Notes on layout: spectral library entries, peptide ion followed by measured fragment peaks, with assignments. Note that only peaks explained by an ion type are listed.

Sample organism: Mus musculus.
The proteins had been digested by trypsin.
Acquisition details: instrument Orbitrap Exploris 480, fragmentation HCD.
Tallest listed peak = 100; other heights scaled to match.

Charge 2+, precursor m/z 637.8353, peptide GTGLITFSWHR
833.4028 ... 100% <y(6)>
946.4855 ... 54% <y(7)>
301.1870 ... 32% <a(4)>
732.3586 ... 30% <y(5)>
198.0876 ... 21% <b(3)-H2O>
159.0920 ... 20% <imm. W>
585.2836 ... 20% <y(4)>
175.1193 ... 19% <y(1)>
329.1820 ... 13% <b(4)>
216.0986 ... 12% <b(3)>
Estimated probability: 99%

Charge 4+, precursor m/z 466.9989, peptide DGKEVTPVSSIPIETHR
752.4084 ... 100% <y(6)>
542.2708 ... 42% <y(4)>
376.7076 ... 38% <y(6) 2+>
169.1337 ... 28% <int. PV-CO>
630.3115 ... 28% <b(6)>
175.1189 ... 25% <y(1)>
612.3011 ... 21% <b(6)-H2O>
197.1282 ... 15% <int. PV>
655.3521 ... 15% <y(5)>
529.2655 ... 15% <b(5)>
371.1960 ... 13% <int. PVSS>
413.2243 ... 13% <y(3)>
430.1953 ... 11% <b(4)>
Estimated probability: 99%

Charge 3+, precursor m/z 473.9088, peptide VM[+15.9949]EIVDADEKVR
832.4163 ... 100% <y(7)>
931.4893 ... 76% <y(8)>
175.1191 ... 54% <y(1)>
215.1391 ... 50% <int. EI-CO>
646.3459 ... 41% <y(5)>
717.3917 ... 40% <y(6)>
466.2487 ... 38% <y(8) 2+>
531.3230 ... 33% <y(4)>
359.1986 ... 28% <y(6) 2+>
257.1618 ... 27% <y(2)-NH3>
274.1873 ... 26% <y(2)>
390.1700 ... 24% <int. M[+15.9949]EI>
183.1136 ... 24% <b(2)-CH4SO>
376.1551 ... 23% <b(3)>
277.0847 ... 19% <int. M[+15.9949]E>
247.1112 ... 19% <b(2)>
416.7122 ... 19% <y(7) 2+>
402.2838 ... 18% <y(3)>
243.1339 ... 15% <int. EI>
522.7930 ... 14% <y(9) 2+>
1044.5723 ... 12% <y(9)>
452.5758 ... 12% <precursor-CH4SO 3+>
187.0719 ... 12% <int. DA>
825.4046 ... 11% <b(8)-CH4SO>
Estimated probability: 99%